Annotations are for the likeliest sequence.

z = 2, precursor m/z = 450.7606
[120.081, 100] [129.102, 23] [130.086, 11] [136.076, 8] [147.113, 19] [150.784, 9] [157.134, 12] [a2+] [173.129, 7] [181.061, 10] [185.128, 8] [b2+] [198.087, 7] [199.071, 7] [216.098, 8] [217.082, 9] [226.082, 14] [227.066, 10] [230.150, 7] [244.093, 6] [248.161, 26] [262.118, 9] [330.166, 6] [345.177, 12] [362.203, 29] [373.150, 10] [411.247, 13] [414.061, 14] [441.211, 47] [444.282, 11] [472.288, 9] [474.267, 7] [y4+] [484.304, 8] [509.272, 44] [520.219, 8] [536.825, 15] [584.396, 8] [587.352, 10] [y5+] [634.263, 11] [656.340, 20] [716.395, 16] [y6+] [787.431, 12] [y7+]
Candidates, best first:
1. LAELEAVR | 85%
2. LAEAGAAVAK | 10%
Intensity explained: 10%; Backbone bonds with an ion: 4 of 7; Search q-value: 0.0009; Protein: Meiosis-specific nuclear structural protein 1 (CHLRE_17g737100v5, A0A2K3CRG7); Precursor neutral mass: 899.507 Da; Residues the ladder does not order: E5-R8

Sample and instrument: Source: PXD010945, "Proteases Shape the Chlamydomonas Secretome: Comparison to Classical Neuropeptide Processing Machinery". The sample under study is from Chlamydomonas reinhardtii. Peptides were produced with trypsin as the protease. The mass spectrometer was Orbitrap Fusion.